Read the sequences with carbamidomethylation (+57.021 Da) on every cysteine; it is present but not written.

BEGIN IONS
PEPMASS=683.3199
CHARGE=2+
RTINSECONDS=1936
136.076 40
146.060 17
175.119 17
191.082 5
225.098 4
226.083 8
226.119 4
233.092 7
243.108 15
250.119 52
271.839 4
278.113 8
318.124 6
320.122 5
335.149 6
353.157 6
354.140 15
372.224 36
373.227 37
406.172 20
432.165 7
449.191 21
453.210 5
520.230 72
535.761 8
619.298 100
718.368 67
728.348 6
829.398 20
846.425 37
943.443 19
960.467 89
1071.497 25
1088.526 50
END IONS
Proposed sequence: NYQNQVVANCR
Match confidence: 99%
Modifications: only the fixed ones; Chemical formula: C55H88N20O19S; Monoisotopic mass: 1364.6255 Da; Cleavages seen: 8 of 10; Source protein: Serine hydroxymethyltransferase (KK1_017457, A0A151T787); Position in protein: 369-379; Protein's organism: Cajanus cajan; Neutral mass: 1364.625 Da; Order not fixed by the main ion series: N1-Y2, N4-Q5
Identified fragments:
ion	m/z
y5	619.298
y8	960.467
y4	520.230
y6	718.368
a2	250.119
y9	1088.526
immonium Y	136.076
y9-NH3	1071.497
y3	449.191
b3	406.172
y8-NH3	943.443
y1	175.119
QN internal	243.108
b2	278.113
y3-NH3	432.165
y2	335.149
y2-NH3	318.124

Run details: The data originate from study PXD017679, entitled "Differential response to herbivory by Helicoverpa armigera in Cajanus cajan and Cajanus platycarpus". Source organism: Cajanus cajan. Leaf protein extraction, FASP digestion with trypsin, C18 stage-tip cleanup, LC-MS/MS on Q Exactive HF. Sample conditions: material: leaf. Peptides were generated by digestion with trypsin. Acquired on Q Exactive HF.